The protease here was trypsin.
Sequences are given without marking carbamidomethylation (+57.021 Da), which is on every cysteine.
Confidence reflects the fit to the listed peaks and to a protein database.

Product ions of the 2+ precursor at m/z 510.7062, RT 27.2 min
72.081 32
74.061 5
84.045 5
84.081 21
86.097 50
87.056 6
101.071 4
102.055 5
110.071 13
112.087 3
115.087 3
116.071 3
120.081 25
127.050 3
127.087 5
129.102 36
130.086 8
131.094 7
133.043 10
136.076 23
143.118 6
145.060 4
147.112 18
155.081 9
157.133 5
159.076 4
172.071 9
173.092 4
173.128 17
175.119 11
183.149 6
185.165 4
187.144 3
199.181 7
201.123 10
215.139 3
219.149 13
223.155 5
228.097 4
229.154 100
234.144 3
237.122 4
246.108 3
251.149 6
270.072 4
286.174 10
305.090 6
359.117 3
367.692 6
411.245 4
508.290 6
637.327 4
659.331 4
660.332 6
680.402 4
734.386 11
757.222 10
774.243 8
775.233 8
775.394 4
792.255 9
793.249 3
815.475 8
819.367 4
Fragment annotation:
| m/z | ion |
|---|---|
| 229.154 | y2 |
| 286.174 | y3 |
| 145.060 | b2 |
| 305.090 | b3 |
| 792.255 | b9 |
| 127.050 | b2-H2O |
| 774.243 | b9-H2O |
| 775.233 | b9-NH3 |
| 86.097 | immonium L/I |
| 87.056 | immonium N |
| 133.043 | immonium C(cam) |
Potential peptides:
1. SGCNGDSGGPL 50%
Precursor neutral mass: 1019.398 Da